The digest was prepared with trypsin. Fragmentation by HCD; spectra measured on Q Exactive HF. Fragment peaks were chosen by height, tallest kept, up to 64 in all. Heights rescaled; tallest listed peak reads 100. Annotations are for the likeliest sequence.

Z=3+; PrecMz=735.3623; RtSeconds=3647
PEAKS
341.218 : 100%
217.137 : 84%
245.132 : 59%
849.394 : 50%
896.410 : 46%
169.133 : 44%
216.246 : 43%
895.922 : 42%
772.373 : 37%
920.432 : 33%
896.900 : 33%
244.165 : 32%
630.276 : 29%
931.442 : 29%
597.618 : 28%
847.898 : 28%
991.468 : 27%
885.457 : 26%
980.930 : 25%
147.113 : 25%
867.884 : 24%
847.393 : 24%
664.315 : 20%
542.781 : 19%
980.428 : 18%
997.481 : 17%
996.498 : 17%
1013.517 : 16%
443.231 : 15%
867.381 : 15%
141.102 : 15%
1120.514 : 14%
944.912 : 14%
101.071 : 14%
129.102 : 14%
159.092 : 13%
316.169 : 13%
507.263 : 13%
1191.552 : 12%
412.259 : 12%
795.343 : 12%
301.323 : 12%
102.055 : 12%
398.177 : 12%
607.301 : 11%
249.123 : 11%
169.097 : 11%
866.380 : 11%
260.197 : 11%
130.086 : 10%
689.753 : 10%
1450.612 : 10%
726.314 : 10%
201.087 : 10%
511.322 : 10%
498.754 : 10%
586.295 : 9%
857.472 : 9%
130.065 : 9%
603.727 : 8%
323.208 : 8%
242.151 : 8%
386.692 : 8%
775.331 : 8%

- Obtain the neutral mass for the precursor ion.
  Computed: 2203.065 Da. Method: (m/z − 1.00728) × 3.

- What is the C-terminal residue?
  The residue is lysine (K).

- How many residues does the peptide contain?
  The peptide has 21 residues.

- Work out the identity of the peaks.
  147.113: y1 +K
260.197: y2 +I
664.315: y6
849.394: y8 +GQ
920.432: y9 +A
991.468: y10 +A
1120.514: y11 +E
1191.552: y12 +A
586.295: b6
772.373: b7 +W
386.692: b7^2+
885.457: b8 +L
443.231: b8^2+
1013.517: b9 +Q
507.263: b9^2+
542.781: b10^2+ +A
607.301: b11^2+ +E
129.102: y1-H2O
130.086: y1-NH3
996.498: b9-NH3
498.754: b9-NH3^2+
101.071: Imm-Q
102.055: Imm-E
159.092: Imm-W

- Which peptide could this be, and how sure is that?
  SRTPGSWLQAEAAGQSSDDIK
Estimated confidence: 0.90

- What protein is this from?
  WAS/WASL-interacting protein family member 3 (Wipf3, P0C7L0), residues 451 to 471.